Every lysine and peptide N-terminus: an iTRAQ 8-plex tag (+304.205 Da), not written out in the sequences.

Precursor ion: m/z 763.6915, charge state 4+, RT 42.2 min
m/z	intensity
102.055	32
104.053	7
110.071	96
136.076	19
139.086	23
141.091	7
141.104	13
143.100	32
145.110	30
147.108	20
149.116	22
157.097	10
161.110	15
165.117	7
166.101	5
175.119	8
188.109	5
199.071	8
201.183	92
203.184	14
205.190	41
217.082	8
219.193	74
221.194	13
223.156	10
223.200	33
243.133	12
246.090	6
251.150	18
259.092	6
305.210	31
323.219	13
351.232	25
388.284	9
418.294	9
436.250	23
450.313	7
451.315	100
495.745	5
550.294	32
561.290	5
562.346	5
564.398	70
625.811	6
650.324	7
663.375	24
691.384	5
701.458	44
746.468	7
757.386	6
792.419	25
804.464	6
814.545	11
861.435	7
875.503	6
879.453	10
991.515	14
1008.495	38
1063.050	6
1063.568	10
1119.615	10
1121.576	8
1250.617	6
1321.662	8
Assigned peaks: y_1 (451.32); y_2 (564.40); y_3 (701.46); y_3++ (351.23); y_4 (814.55); b_1 (436.25); b_2 (550.29); b_3 (663.38); b_4 (792.42); b_5 (879.45); b_6 (1008.50); b_7 (1121.58); b_8 (1250.62); b_9 (1321.66); b_13++ (1063.05); b_14++ (1119.62); b_5-H2O (861.44); int(ES-H2O) (199.07); int(ES) (217.08); int(IH-CO) (223.16); int(LE) (243.13); int(IH) (251.15); int(EE) (259.09); int(KE) (562.35); int(EALK) (746.47); Imm-E (102.06); Imm-M (104.05); Imm-H (110.07); tag ion (305.21)
Rank 1: MNLESEIEALKEELIHLK [99%]
PTMs: only the fixed ones | Elemental formula: C115[13C]21H231N32[15N]3O40S | Monoisotopic mass: 3050.7454 Da | Error: -2.8 ppm | Explained intensity: 54% | Backbone bonds with an ion: 14 of 17 | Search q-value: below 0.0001 | Species: Acanthochromis polyacanthus | Order not shown by the fragments: L10-E13

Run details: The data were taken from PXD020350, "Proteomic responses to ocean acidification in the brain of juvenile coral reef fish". The sample was taken from Acanthochromis polyacanthus. Sample conditions: material: whole brain; time: juvenile, 5 weeks old; extract: protein, tryptic peptides, SCX fractionated; mixed channels: control and elevated CO2 (short-term, long-term, inter-generational) for sensitive and tolerant parental phenotypes. Proteins were cut into peptides with trypsin. The mass spectrometer was Q Exactive HF.